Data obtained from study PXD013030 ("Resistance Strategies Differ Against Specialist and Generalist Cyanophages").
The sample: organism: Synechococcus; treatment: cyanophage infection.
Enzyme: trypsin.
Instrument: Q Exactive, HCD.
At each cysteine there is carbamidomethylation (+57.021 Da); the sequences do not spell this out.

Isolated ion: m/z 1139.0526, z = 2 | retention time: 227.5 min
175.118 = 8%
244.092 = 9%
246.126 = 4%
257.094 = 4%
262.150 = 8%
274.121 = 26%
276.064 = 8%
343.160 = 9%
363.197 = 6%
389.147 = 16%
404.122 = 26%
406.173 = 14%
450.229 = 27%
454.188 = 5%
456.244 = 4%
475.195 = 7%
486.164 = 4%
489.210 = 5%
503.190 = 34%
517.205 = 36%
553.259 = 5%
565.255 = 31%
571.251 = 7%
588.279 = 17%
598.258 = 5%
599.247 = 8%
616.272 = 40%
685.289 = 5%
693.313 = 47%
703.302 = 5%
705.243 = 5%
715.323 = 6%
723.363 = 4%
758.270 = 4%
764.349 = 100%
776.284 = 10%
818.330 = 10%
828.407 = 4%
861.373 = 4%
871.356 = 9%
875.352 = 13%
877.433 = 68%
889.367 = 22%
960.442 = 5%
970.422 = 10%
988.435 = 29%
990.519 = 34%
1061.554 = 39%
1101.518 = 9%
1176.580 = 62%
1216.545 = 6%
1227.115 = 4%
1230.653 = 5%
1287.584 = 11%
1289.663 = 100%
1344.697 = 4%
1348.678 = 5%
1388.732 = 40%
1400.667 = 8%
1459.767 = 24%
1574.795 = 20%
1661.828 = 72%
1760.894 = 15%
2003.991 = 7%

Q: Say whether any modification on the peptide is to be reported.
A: No modification to report.

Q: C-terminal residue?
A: Arginine (R).

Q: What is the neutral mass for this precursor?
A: Using (m/z − 1.00728) × 2, the mass is 2276.091 Da.

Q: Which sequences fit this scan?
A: ICDQVSDAVLDALLAQDSTSR
Confidence in the match: near certain

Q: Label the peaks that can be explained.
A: 175.118 y1 | 244.092 int DQ | 246.126 a2 | 262.150 y2 | 274.121 b2 | 276.064 int CD | 343.160 int DQV | 363.197 y3 | 389.147 b3 | 404.122 int CDQ | 450.229 y4 | 489.210 a4 | 503.190 int CDQV | 517.205 b4 | 565.255 y5 | 588.279 a5 | 598.258 b5-H2O | 599.247 b5-NH3 | 616.272 b5 | 685.289 b6-H2O | 693.313 y6 | 703.302 b6 | 764.349 y7 | 818.330 b7 | 861.373 a8 | 871.356 b8-H2O | 877.433 y8 | 889.367 b8 | 960.442 a9 | 970.422 b9-H2O | 988.435 b9 | 990.519 y9 | 1061.554 y10 | 1101.518 b10 | 1176.580 y11 | 1216.545 b11 | 1287.584 b12 | 1289.663 y12 | 1388.732 y13 | 1400.667 b13 | 1459.767 y14 | 1574.795 y15 | 1661.828 y16 | 1760.894 y17 | 2003.991 y19

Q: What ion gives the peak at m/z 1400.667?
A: The peak at m/z 1400.667 is the ion b13, which here means the first 13 residues (ICDQVSDAVLDAL), charge 1+.

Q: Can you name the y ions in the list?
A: y1, y2, y3, y4, y5, y6, y7, y8, y9, y10, y11, y12, y13, y14, y15, y16, y17 and y19.

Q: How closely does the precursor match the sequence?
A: Calculation gives m/z 1139.0550, hence an error of -2.1 ppm.

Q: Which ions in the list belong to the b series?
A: b2, b3, b4, b5, b6, b7, b8, b9, b10, b11, b12 and b13.